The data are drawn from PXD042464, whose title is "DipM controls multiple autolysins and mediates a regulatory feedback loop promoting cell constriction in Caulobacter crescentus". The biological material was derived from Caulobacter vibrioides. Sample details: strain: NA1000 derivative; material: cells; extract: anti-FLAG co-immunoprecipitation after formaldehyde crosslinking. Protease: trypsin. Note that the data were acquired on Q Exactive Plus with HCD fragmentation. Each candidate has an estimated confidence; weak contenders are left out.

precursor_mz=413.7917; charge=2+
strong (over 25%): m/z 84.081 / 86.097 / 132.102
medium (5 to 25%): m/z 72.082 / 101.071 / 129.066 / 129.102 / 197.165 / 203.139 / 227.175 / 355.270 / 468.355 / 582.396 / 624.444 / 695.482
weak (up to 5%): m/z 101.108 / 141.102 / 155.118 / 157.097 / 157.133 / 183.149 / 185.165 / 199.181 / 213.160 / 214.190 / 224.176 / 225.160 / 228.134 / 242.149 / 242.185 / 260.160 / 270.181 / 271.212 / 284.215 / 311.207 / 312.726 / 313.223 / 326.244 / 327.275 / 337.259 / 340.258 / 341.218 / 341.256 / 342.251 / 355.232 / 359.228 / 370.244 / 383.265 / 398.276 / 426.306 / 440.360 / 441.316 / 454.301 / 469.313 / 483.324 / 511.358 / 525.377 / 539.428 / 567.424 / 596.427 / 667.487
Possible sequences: {"KLLIVGAL": "99%"}
PTMs: none
Calculated mass: 825.5688 Da
Share of listed intensity explained: 89%
Bonds covered: 6 of 7
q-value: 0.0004
Protein's organism: Caulobacter vibrioides
Precursor neutral mass: 825.569 Da
Interpreted peaks: immonium V at 72.082; immonium K-NH3 at 84.081; immonium L/I at 86.097; int. GA-CO at 101.071; a1 at 101.108; int. GA at 129.066; int. VG-CO at 129.102; y1 at 132.102; int. VG at 157.097; int. IV-CO at 185.165; int. LL-CO at 199.181; y2 at 203.139; int. IV at 213.160; a2 at 214.190; b2-H2O at 224.176; b2-NH3 at 225.160; int. LL at 227.175; int. VGA at 228.134; y3-H2O at 242.149; b2 at 242.185; y3 at 260.160; int. IVG at 270.181; b5++ at 284.215; b6++ at 312.726; int. LIV at 326.244; a3 at 327.275; b3-H2O at 337.259; int. LLI at 340.258; y4-H2O at 341.218; b3 at 355.270; y4 at 359.228; int. LIVG at 383.265; a4 at 440.360; b4 at 468.355; a5 at 539.428; b5 at 567.424; b6 at 624.444; a7 at 667.487; b7 at 695.482